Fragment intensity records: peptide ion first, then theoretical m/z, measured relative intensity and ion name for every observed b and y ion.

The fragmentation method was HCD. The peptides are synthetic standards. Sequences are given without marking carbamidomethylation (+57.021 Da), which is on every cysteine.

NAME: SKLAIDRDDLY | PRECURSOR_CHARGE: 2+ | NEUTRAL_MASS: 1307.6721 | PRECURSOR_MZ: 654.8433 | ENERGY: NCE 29
182.081/1100 [y1] 216.134/6098 [b2] 329.218/3000 [b3] 400.255/900 [b4] 507.764/2300 [b9(2+)]
564.306/2400 [b10(2+)] 611.327/1700 [y10(2+)] 681.320/1000 [y5] 796.347/3300 [y6] 909.431/3601 [y7]
980.468/9701 [y8] 1014.521/1700 [b9] 1093.552/9999 [y9]

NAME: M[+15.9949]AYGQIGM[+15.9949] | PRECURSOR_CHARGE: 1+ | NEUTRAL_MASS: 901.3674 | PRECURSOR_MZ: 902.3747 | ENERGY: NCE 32
166.053/2199 [y1] 219.080/7099 [b2] 223.075/5200 [y2] 336.159/5200 [y3] 382.143/9999 [b3]
439.165/2300 [b4] 464.217/1000 [y4] 521.239/1800 [y5] 567.223/7201 [b5] 680.307/2700 [b6]
684.302/1600 [y6] 737.329/400 [b7]

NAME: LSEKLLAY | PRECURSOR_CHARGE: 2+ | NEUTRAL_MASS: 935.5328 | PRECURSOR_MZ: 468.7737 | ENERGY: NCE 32
182.081/9999 [y1] 201.123/1400 [b2] 253.118/2500 [y2] 330.166/500 [b3] 458.261/3401 [b4]
571.345/4399 [b5] 607.381/1300 [y5] 684.429/1700 [b6] 736.424/700 [y6] 755.466/1100 [b7]
823.456/2800 [y7]

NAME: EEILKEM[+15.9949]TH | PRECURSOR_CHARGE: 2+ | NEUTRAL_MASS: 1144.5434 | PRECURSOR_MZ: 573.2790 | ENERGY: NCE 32
156.077/6498 [y1] 257.124/1700 [y2] 259.092/9999 [b2] 331.152/800 [y5(2+)] 372.177/3200 [b3]
387.694/1800 [y6(2+)] 404.160/1200 [y3] 444.236/2500 [y7(2+)] 485.261/400 [b4] 508.758/800 [y8(2+)]
533.202/3100 [y4] 661.297/6000 [y5] 742.398/500 [b6] 774.381/6000 [y6] 887.466/2400 [y7]
990.481/300 [b8]

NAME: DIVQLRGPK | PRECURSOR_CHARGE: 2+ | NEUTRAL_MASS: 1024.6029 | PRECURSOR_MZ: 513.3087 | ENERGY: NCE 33
147.113/645 [y1] 229.118/6288 [b2] 244.166/645 [y2] 301.187/1129 [y3] 328.187/968 [b3]
349.719/1129 [y6(2+)] 399.253/6288 [y7(2+)] 440.256/161 [b8(2+)] 455.795/1612 [y8(2+)] 457.288/1774 [y4]
570.372/4677 [y5] 698.431/9677 [y6] 725.430/484 [b6] 782.452/806 [b7] 797.499/9999 [y7]

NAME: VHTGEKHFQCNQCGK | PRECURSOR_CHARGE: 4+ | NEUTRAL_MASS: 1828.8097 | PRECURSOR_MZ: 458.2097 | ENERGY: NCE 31
147.113/2099 [y1] 204.134/5097 [y2] 237.135/9999 [b2] 338.182/1200 [b3] 364.165/9398 [y3]
395.204/1500 [b4] 446.872/1300 [b11(3+)] 492.223/3100 [y4] 498.219/600 [y12(3+)] 524.246/2199 [b5]
531.901/1999 [y13(3+)] 532.767/1500 [b9(2+)] 577.588/1700 [y14(3+)] 589.745/600 [y9(2+)] 606.266/1899 [y5]
612.783/1500 [b10(2+)] 669.804/700 [b11(2+)] 766.297/700 [y6] 797.348/400 [y13(2+)]

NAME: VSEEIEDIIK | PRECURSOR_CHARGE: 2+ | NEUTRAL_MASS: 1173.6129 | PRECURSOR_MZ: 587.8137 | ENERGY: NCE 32
147.113/2700 [y1] 187.108/6298 [b2] 260.197/2500 [y2] 316.150/700 [b3] 365.721/700 [y6(2+)]
373.281/1899 [y3] 445.193/1300 [b4] 488.308/3300 [y4] 494.763/100 [y8(2+)] 538.280/300 [y9(2+)]
558.277/300 [b5] 617.350/6498 [y5] 687.320/200 [b6] 730.435/6801 [y6] 802.346/200 [b7]
859.477/6899 [y7] 988.520/7001 [y8] 1075.552/9999 [y9]

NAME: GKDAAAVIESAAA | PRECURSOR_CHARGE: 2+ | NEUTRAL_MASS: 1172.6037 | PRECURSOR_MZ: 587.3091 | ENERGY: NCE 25
161.092/8427 [y2] 232.129/1000 [y3] 301.151/1000 [b3] 319.161/2571 [y4] 363.711/714 [b8(2+)]
372.188/571 [b4] 428.232/3000 [b9(2+)] 443.225/1428 [b5] 448.204/3000 [y5] 471.748/4143 [b10(2+)]
507.267/8285 [b11(2+)] 514.262/3571 [b6] 542.785/8144 [b12(2+)] 561.288/5712 [y6] 613.330/9999 [b7]
726.414/6430 [b8] 855.457/2428 [b9] 942.489/2285 [b10] 1013.526/5000 [b11]

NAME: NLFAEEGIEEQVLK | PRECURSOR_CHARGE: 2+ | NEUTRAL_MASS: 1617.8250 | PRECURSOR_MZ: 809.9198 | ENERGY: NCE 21
147.113/1700 [y1] 228.134/6401 [b2] 260.197/1899 [y2] 359.265/1100 [y3] 375.203/8300 [b3]
446.240/3200 [b4] 487.324/1200 [y4] 575.282/2500 [b5] 587.304/500 [y10(2+)] 616.366/1700 [y5]
622.822/200 [y11(2+)] 696.356/7402 [y12(2+)] 704.325/2700 [b6] 745.409/4699 [y6] 752.898/700 [y13(2+)]
761.346/1000 [b7] 858.493/1700 [y7] 874.430/1600 [b8] 915.515/7797 [y8] 1003.473/600 [b9]
1044.557/5297 [y9] 1132.516/800 [b10] 1173.600/5800 [y10] 1244.637/9999 [y11] 1260.574/600 [b11]
1359.643/900 [b12] 1391.705/7699 [y12] 1472.727/1000 [b13]